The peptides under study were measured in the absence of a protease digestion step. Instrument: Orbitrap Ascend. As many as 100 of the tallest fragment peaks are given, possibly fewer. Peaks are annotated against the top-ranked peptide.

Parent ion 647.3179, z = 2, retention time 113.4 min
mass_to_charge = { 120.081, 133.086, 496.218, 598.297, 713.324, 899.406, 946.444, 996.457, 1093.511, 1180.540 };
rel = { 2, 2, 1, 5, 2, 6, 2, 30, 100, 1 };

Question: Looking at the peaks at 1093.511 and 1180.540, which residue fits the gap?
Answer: The gap comes to 87.029. The residue that fits is serine (S), residue mass 87.032.

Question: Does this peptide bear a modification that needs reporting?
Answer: The answer is no.

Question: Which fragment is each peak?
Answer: 598.30 [y(4)] | 713.32 [y(5)] | 899.41 [y(6)] | 996.46 [y(7)] | 1093.51 [y(8)] | 1180.54 [y(9)] | 496.22 [int PPWD] | 120.08 [immonium F]

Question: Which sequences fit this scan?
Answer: ISPPWDFREF - almost certain

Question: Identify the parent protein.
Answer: Cell division cycle protein 16 homolog (CDC16, Q13042), residues 559 to 568.

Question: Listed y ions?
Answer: y4, y5, y6, y7, y8 and y9.

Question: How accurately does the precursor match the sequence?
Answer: By calculation the m/z is 647.3168, which means an error of +1.8 ppm.